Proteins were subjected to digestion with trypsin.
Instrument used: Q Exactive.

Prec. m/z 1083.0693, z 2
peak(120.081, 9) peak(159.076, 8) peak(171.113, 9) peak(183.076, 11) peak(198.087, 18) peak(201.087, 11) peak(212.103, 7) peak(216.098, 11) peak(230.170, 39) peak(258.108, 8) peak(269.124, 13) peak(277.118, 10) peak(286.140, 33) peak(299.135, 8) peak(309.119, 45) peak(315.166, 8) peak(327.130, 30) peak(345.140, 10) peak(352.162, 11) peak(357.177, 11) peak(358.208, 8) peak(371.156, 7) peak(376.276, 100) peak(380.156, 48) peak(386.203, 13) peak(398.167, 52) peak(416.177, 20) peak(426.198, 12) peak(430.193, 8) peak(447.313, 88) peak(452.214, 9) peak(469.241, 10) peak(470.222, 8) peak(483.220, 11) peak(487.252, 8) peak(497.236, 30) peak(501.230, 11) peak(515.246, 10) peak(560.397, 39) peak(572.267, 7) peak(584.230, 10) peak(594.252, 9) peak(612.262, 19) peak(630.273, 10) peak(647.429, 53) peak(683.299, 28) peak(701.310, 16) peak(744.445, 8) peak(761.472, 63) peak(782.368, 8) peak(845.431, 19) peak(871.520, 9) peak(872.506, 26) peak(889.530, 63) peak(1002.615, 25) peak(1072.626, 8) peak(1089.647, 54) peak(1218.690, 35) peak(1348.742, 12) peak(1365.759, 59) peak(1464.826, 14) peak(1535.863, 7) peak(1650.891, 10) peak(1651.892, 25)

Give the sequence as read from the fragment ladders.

The precursor's neutral mass is 2164.124 Da, given m/z 1083.0693 and charge 2+.

y series, read from the C-terminus, beginning at water plus a proton (19.018):
y1 376.276: +357.258 = K(+229.16)
y2 447.313: +71.037 = A
y3 560.397: +113.084 = L/I
y4 647.429: +87.032 = S
y5 761.472: +114.043 = N
y6 889.530: +128.058 = Q
y7 1002.615: +113.085 = L/I
y8 1089.647: +87.032 = S
y9 1218.690: +129.043 = E
y10 1365.759: +147.069 = F
y11 1464.826: +99.067 = V
y12 1535.863: +71.037 = A
y13 1650.891: +115.028 = D
Intact peptide (MH+) less the final y ion: 514.24 = an unread stretch

b series read N-terminus first; origin at a proton (1.007):
b2 201.087: +200.080 = maybe A + E; order not shown
b3 258.108: +57.021 = G
b4 345.140: +87.032 = S
b5 416.177: +71.037 = A
b6 515.246: +99.069 = V
b7 630.273: +115.027 = D
b8 701.310: +71.037 = A

The steps fix [200.080 Da]GSAVDAVFESLQNSLAK[+229.1629], where a mass stands for residues that they leave open. L stands for leucine or isoleucine, which have the same mass.

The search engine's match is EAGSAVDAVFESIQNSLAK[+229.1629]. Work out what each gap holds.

200.080 = EA (calculated 200.080)
Total: 2164.121 Da calculated, 2164.124 Da from the precursor.

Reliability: 0.99
Interpreted peaks: F immonium = 120.08 | int. SA = 159.08 | int. AV = 171.11 | b2-H2O = 183.08 | int. AGS-H2O = 198.09 | b2 = 201.09 | int. AGS = 216.10 | whole tag = 230.17 | b3 = 258.11 | int. FE = 277.12 | int. AVD = 286.14 | int. NSL = 315.17 | b4-H2O = 327.13 | b4 = 345.14 | int. AVDA = 357.18 | y1 = 376.28 | int. NSLA = 386.20 | b5-H2O = 398.17 | b5 = 416.18 | y2 = 447.31 | a6 = 487.25 | b6-H2O = 497.24 | b6 = 515.25 | y3 = 560.40 | b7-H2O = 612.26 | b7 = 630.27 | y4 = 647.43 | b8-H2O = 683.30 | b8 = 701.31 | y5-NH3 = 744.45 | y5 = 761.47 | b9-H2O = 782.37 | y6-H2O = 871.52 | y6-NH3 = 872.51 | y6 = 889.53 | y7 = 1002.62 | y8-NH3 = 1072.63 | y8 = 1089.65 | y9 = 1218.69 | y10-NH3 = 1348.74 | y10 = 1365.76 | y11 = 1464.83 | y12 = 1535.86 | y13 = 1650.89